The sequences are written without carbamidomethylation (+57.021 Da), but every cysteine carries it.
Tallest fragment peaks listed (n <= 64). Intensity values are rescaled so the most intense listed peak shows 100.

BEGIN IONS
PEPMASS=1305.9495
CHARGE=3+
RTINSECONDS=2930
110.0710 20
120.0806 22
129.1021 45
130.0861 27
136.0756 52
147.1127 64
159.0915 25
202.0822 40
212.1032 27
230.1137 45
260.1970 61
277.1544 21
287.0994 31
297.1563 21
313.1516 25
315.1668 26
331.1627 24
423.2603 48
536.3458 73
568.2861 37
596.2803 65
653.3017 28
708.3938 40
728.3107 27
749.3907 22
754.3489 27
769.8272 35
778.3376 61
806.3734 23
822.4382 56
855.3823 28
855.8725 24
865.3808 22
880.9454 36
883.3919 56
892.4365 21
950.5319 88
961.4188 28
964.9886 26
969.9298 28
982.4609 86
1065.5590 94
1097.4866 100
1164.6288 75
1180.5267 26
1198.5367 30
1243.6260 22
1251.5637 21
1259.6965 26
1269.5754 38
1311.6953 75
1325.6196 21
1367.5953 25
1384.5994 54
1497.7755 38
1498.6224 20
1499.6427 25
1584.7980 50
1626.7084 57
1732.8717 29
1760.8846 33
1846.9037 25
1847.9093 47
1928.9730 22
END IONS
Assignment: NSLSGHGTEVDTADNGATQTLDFSWFVDKNGDIYIK (99%)
PTMs: none
Chemical formula: C171H255N45O61
Monoisotopic mass: 3914.8235 Da
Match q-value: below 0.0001
Observed mass: 3914.827 Da
Residues the ladder does not order: N1-S2, S4-H6, N15-G16, T18-L21, D22-F23, G31-D32
Fragment assignments: y1 = 147.1127, y2 = 260.1970, y3 = 423.2603, y4 = 536.3458, y6 = 708.3938, y7 = 822.4382, y8 = 950.5319, y9 = 1065.5590, y10 = 1164.6288, y11 = 1311.6953, y12 = 1497.7755, y12²⁺ = 749.3907, y13 = 1584.7980, y15 = 1846.9037, b2 = 202.0822, b3 = 315.1668, b6 = 596.2803, b7 = 653.3017, b8 = 754.3489, b9 = 883.3919, b10 = 982.4609, b11 = 1097.4866, b12 = 1198.5367, b13 = 1269.5754, b14 = 1384.5994, b16²⁺ = 778.3376, b17 = 1626.7084, y1-H2O = 129.1021, y1-NH3 = 130.0861, b3-H2O = 297.1563, b9-H2O = 865.3808, b12-H2O = 1180.5267, b13-H2O = 1251.5637, b16-NH3²⁺ = 769.8272, b18-NH3²⁺ = 855.8725, b20-H2O²⁺ = 969.9298, a6 = 568.2861, int(TQ-H2O) = 212.1032, int(TQ) = 230.1137, int(IY) = 277.1544, int(DNG) = 287.0994, int(TQT-H2O) = 313.1516, int(TQT) = 331.1627, imm(H) = 110.0710, imm(F) = 120.0806, imm(Y) = 136.0756, imm(W) = 159.0915, y15 13C = 1847.9093

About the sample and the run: The sample analysed here came from Prevotella intermedia ATCC 25611 = DSM 20706. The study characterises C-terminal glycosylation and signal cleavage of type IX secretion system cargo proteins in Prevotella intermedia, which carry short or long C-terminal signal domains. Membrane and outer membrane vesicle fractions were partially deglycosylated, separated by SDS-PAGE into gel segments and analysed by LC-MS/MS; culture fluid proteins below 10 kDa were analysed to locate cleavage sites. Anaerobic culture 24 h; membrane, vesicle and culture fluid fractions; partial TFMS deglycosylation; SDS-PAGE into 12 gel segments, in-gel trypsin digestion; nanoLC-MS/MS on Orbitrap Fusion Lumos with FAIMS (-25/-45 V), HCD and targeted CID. Experimental condition: strain: ATCC 25611; medium: brain-heart infusion and tryptic soy broth with hemin, vitamin K and cysteine; time: 24 h growth. Digest: trypsin. What were the spectra measured on? Orbitrap Fusion Lumos.